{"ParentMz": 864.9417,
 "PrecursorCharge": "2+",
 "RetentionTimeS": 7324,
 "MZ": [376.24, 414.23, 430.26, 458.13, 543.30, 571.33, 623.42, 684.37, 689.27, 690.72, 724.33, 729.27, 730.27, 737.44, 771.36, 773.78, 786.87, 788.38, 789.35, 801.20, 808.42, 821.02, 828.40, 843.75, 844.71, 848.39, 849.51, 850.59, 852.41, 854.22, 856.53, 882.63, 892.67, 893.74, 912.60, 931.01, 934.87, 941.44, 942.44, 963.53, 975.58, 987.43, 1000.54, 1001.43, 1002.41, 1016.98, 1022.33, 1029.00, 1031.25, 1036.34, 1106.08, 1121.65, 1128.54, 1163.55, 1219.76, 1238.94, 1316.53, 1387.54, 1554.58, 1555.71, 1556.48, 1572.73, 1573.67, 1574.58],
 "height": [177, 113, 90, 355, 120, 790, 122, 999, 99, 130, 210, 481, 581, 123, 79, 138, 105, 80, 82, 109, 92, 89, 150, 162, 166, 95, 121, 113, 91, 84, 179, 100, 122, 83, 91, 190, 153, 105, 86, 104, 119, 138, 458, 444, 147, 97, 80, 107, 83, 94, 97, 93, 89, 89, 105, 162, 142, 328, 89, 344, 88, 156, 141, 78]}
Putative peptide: (tmt)-LATSWPDYYIDR
Confidence: firm, 98%
Runners-up: nothing close
PTMs: a TMT 6/10/11-plex tag on the N-terminus
Calculated mass: 1727.8722 Da
Mass error: -1.9 ppm
Matched intensity: 13%
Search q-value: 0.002
Taxon: Homo sapiens
Identified fragments: 729.27 is y(5)+, 1000.54 is b(7)+, 414.23 is b(2)+, 941.44 is y(7)+, 1554.58 is b(11)+, 1163.55 is b(8)+, 788.38 is b(5)+, 771.36 is b(5)-NH3+

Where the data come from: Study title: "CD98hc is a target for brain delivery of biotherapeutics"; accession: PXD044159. Biological source: Homo sapiens. Digestion enzyme: trypsin. Setup: Orbitrap Fusion, CID. Low-resolution MS/MS; allow 0.5 m/z on fragment masses.